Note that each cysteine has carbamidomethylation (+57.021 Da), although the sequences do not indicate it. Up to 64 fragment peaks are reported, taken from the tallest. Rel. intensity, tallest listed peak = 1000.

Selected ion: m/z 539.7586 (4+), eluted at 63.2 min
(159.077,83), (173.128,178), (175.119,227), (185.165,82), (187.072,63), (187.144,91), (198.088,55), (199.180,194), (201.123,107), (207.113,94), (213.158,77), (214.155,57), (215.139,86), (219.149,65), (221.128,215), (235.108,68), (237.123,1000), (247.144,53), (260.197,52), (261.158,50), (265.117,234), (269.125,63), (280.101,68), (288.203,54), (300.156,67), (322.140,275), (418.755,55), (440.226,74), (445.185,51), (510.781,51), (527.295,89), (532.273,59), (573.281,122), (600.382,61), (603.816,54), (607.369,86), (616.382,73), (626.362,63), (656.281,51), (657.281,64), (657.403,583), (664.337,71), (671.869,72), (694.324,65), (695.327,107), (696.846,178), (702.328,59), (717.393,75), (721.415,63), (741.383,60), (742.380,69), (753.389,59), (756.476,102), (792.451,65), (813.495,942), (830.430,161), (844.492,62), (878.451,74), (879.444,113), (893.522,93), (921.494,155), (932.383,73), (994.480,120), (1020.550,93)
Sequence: IRN[+0.9840]GMEDDAEMGPLVTAAHK
P(correct): 85%
Modified residues: deamidation on N3 | Chemical formula: C89H146N26O32S2 | Explained intensity: 7% | Backbone bonds with an ion: 7 of 19 | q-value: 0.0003 | Source protein: methylmalonate-semialdehyde dehydrogenase (CoA acylating) (mmsA, Q1LRY4) | Species: Cupriavidus metallidurans | Observed mass: 2155.005 Da | Order taken from the database: I1-M5, A9-M11, P13-L14, T16-K20
Ion assignments:
(159.077,83) "?", (173.128,178) "?", (175.119,227) "?", (185.165,82) "?", (187.072,63) "?", (187.144,91) "?", (198.088,55) "?", (199.180,194) "?", (201.123,107) "?", (207.113,94) "?", (213.158,77) "?", (214.155,57) "?", (215.139,86) "?", (219.149,65) "?", (221.128,215) "?", (235.108,68) "?", (237.123,1000) "?", (247.144,53) "?", (260.197,52) "?", (261.158,50) "?", (265.117,234) "?", (269.125,63) "?", (280.101,68) "?", (288.203,54) "?", (300.156,67) "?", (322.140,275) "?", (418.755,55) "y8++", (440.226,74) "?", (445.185,51) "?", (510.781,51) "?", (527.295,89) "y5", (532.273,59) "?", (573.281,122) "b5", (600.382,61) "?", (603.816,54) "y12-H2O++", (607.369,86) "?", (616.382,73) "?", (626.362,63) "y6", (656.281,51) "?", (657.281,64) "?", (657.403,583) "?", (664.337,71) "?", (671.869,72) "?", (694.324,65) "?", (695.327,107) "?", (696.846,178) "?", (702.328,59) "b6", (717.393,75) "?", (721.415,63) "?", (741.383,60) "?", (742.380,69) "?", (753.389,59) "?", (756.476,102) "?", (792.451,65) "?", (813.495,942) "?", (830.430,161) "?", (844.492,62) "?", (878.451,74) "?", (879.444,113) "?", (893.522,93) "y9", (921.494,155) "?", (932.383,73) "b8", (994.480,120) "?", (1020.550,93) "?"

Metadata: The sample comes from Cupriavidus metallidurans CH34. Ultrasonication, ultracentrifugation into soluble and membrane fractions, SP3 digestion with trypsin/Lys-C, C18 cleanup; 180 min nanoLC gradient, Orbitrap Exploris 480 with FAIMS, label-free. Recorded for this sample: medium: Tris-buffered mineral salt medium with sodium gluconate. The protein sample was treated with trypsin for digestion. Run on Orbitrap Exploris 480, fragmented with HCD.